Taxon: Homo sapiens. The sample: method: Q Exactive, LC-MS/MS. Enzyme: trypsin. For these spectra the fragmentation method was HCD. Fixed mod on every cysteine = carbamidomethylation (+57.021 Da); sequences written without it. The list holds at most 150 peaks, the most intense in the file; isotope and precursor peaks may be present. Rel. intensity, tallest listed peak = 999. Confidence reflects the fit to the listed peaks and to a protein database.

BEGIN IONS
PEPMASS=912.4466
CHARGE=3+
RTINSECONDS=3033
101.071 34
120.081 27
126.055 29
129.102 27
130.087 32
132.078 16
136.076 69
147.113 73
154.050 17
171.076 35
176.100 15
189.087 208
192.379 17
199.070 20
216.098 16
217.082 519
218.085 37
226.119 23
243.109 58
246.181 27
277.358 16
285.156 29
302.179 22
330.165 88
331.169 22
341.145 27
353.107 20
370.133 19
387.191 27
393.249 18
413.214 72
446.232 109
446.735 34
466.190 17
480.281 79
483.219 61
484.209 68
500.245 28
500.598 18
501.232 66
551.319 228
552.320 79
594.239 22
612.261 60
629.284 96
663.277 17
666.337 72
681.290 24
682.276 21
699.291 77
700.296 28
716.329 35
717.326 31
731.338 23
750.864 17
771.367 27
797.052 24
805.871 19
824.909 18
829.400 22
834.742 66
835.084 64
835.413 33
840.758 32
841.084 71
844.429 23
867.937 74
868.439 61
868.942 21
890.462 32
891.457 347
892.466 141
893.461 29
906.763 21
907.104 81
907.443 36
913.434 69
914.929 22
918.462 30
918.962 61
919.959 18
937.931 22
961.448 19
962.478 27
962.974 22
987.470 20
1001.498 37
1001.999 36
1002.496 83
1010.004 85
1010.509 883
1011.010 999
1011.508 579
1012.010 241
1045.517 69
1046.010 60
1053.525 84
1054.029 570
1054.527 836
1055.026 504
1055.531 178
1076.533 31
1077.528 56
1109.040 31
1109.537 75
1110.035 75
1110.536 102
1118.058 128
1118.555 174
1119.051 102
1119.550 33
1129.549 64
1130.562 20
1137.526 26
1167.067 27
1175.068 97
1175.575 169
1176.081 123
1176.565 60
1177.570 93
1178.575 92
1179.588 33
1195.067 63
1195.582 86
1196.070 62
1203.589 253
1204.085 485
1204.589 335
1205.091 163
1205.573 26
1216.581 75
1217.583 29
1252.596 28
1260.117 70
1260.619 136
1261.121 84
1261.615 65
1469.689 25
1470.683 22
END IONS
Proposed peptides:
- SELGNQSPSTSSRQVTGQPQN(deam)ASFVK (high)
Mods: deamidation on N21 | Theoretical neutral mass: 2734.3158 Da | Bonds covered: 17 of 25 | Organism: Homo sapiens | Measured neutral mass: 2734.318 Da | Order taken from the database: S1-E2, P8-S9, S11-V15, G17-Q18, P19-Q20
Assignments: 1011.010 -> y19 2+ isotope; 1010.509 -> y19 2+; 1054.527 -> y20 2+ isotope; 1011.508 -> y19 2+ 2nd isotope; 1054.029 -> y20 2+; 217.082 -> b2; 1055.026 -> y20 2+ 2nd isotope; 1204.085 -> y23 2+ isotope; 891.457 -> y8; 1204.589 -> y23 2+ 2nd isotope; 1203.589 -> y23 2+; 1012.010 -> y19 2+ 3rd isotope; 551.319 -> y5; 189.087 -> a2; 1055.531 -> y20 2+ 3rd isotope; 1118.555 -> y21 2+ isotope; 1175.575 -> y22 2+ isotope; 1205.091 -> y23 2+ 3rd isotope; 892.466 -> y8 isotope; 1260.619 -> y24 2+ isotope; 1118.058 -> y21 2+; 1176.081 -> y22 2+ 2nd isotope; 446.232 -> y8 2+; 1110.536 -> y21-NH3 2+ 2nd isotope; 1119.051 -> y21 2+ 2nd isotope; 1175.068 -> y22 2+; 629.284 -> b6; 1177.570 -> y11; 1178.575 -> y11 isotope; 330.165 -> b3; 1261.121 -> y24 2+ 2nd isotope; 1002.496 -> y9-NH3; 480.281 -> y4; 552.320 -> y5 isotope; 699.291 -> b7-NH3; 1109.537 -> y21-NH3 2+; 1110.035 -> y21-NH3 2+ isotope; 867.937 -> y16 2+; 147.113 -> y1; 666.337 -> y6; 413.214 -> internal-LGNQ; 1260.117 -> y24 2+; 1045.517 -> y20-NH3 2+; 484.209 -> b5-NH3; 501.232 -> b5; 1261.615 -> y24 2+ 3rd isotope; 1195.067 -> y23-NH3 2+; 483.219 -> b5-H2O; 868.439 -> y16 2+ isotope; 918.962 -> y17 2+ isotope; 612.261 -> b6-NH3; 1046.010 -> y20-NH3 2+ isotope; 243.109 -> internal-NQ; 1001.498 -> y9-H2O; 218.085 -> b2 isotope; 716.329 -> b7; 446.735 -> y8 2+ isotope; 101.071 -> imm(Q); 1179.588 -> y11 2nd isotope; 1119.550 -> y21 2+ 3rd isotope; 130.087 -> y1-NH3; 1076.533 -> y10; 717.326 -> b7 isotope; 1109.040 -> y21-H2O 2+; 918.462 -> y17 2+; 893.461 -> y8 2nd isotope; 285.156 -> internal-LGN; 700.296 -> b7-NH3 isotope; 962.478 -> b19-H2O 2+; 246.181 -> y2; 387.191 -> b4; 771.367 -> b15-NH3 2+; 341.145 -> internal-PQN(deam); 120.081 -> imm(F); 129.102 -> y1-H2O; 226.119 -> internal-QP; 331.169 -> b3 isotope; 962.974 -> b19-H2O 2+ isotope; 906.763 -> precursor-NH3 3+; 868.942 -> y16 2+ 2nd isotope; 199.070 -> b2-H2O; 393.249 -> y3; 216.098 -> internal-QS